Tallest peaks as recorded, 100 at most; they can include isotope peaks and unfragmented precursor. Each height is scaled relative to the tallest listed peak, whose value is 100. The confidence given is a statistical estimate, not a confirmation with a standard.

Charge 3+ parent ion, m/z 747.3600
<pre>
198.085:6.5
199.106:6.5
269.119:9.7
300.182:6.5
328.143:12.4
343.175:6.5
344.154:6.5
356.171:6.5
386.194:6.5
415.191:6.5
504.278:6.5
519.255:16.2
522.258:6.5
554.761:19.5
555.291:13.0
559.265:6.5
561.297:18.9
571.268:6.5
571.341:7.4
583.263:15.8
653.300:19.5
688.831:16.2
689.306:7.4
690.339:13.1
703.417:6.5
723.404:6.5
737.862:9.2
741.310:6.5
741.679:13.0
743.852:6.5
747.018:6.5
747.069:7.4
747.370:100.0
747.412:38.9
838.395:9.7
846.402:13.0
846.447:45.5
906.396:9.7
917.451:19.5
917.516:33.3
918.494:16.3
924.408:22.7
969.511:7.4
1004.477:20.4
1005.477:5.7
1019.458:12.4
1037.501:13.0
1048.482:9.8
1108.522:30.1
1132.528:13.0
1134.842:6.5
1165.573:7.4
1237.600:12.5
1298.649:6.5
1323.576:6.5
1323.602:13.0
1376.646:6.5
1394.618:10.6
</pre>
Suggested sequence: [Acetyl]-ADVAAHTSEIAGASAVGEGSQAAK (confidence 0.90)
Molecular formula: C92H150N28O37
Bonds covered: 9 of 23
Precursor neutral mass: 2239.058 Da
Residues the ladder does not order: A1-V3, A4-E9, G12-S14, V16-G17, S20-K24
Peak identities: 504.278 is y5, 561.297 is y6, 690.339 is y7, 846.447 is y9, 917.451 is y10, 328.143 is b3, 924.408 is b9, 1037.501 is b10, 519.255 is b10++, 1108.522 is b11, 554.761 is b11++, 1323.602 is b14, 1298.649 is y15-H2O, 906.396 is b9-H2O, 1019.458 is b10-H2O, 653.300 is b14-H2O++, 1376.646 is b15-H2O, 688.831 is b15-H2O++, 741.679 is p-NH3+++, 344.154 is GSQA internal

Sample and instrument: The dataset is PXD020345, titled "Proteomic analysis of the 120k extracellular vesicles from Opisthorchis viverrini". The sample was obtained from Opisthorchis viverrini. The study characterises the proteome of purified 120k extracellular vesicles secreted by adult Opisthorchis viverrini liver flukes. The vesicles were split by sequential extraction into surface peptides released by trypsin shaving, intravesicular cargo proteins and membrane proteins. Cargo and membrane proteins were each run on a gel and cut into five slices. Sample details: material: 120k extracellular vesicles from adult worm excretory/secretory products; medium: RPMI 1640 with 1% glucose; extract: surface peptides (trypsin shaving). Digestion of the proteins employed trypsin. Instrument of acquisition: TripleTOF 6600.